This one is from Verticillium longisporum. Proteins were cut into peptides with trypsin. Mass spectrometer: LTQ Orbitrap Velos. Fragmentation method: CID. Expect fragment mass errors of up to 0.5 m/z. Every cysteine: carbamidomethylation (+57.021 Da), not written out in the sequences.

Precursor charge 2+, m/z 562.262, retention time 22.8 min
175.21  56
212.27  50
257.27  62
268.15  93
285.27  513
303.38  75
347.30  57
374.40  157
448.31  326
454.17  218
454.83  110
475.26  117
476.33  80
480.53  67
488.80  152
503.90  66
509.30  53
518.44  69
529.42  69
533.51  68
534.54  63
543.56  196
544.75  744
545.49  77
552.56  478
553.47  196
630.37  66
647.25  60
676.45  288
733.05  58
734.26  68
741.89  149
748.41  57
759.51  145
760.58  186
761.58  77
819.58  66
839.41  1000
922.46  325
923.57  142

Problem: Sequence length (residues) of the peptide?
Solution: The peptide has 9 residues.

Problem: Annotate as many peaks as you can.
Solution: y1 175.21, y3 347.30, y6 676.45, y7 839.41, y8^2+ 488.80, b2 285.27, b3 448.31, b8^2+ 475.26, b5-H2O 630.37, b6-H2O 759.51, a2 257.27

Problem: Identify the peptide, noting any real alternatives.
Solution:
1) FHYISEGDR: almost certain

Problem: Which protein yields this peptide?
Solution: LysM domain-containing protein (BN1723_012193, A0A0G4LFS4), residues 238 to 246; the same sequence is also encoded elsewhere (other genes: 4).

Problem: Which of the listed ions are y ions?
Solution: y1, y3, y6, y7 and y8.

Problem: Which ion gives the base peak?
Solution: You are looking at y7 at m/z 839.41, which corresponds to the last 7 residues (YISEGDR), charge 1+.